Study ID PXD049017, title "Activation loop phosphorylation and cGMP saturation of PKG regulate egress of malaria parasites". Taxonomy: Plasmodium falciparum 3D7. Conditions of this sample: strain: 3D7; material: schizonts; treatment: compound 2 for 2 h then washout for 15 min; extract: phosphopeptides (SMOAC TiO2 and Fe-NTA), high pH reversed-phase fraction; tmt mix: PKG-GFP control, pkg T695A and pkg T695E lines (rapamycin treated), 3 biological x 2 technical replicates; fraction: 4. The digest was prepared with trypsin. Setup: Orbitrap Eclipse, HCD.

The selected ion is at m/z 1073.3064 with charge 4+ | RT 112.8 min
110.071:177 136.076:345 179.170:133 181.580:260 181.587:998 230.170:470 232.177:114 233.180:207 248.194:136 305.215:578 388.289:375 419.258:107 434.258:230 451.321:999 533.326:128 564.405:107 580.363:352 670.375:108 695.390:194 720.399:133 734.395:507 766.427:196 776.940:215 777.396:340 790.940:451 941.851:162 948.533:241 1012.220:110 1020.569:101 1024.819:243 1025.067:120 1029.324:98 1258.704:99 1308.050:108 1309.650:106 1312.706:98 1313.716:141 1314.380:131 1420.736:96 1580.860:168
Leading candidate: (+304.21)-EVEDK(+304.21)EEIPINELK(+304.21)ENQT(+79.97)IS(+79.97)LADEK(+304.21), probability 0.90
Mods: a TMTpro tag on the N-terminus, a TMTpro tag on K5, a TMTpro tag on K14, phosphorylation on T18, phosphorylation on S20 and a TMTpro tag on K25; Precursor error: -3.5 ppm; Source protein: Inner membrane complex protein 1g, putative (PF3D7_0525800, Q8I3K7); Taxon: Plasmodium falciparum; Observed mass: 4289.196 Da; Residues the ladder does not order: E3-D4, K5-E7, P9-L21
Ions assigned:
  305.215 cleaved tag
  434.258 b1
  451.321 y1
  533.326 b2
  580.363 y2
  695.390 y3
  734.395 b7++
  766.427 y4
  777.396 b4
  790.940 b8++
  948.533 y6-H3PO4
  1580.860 b8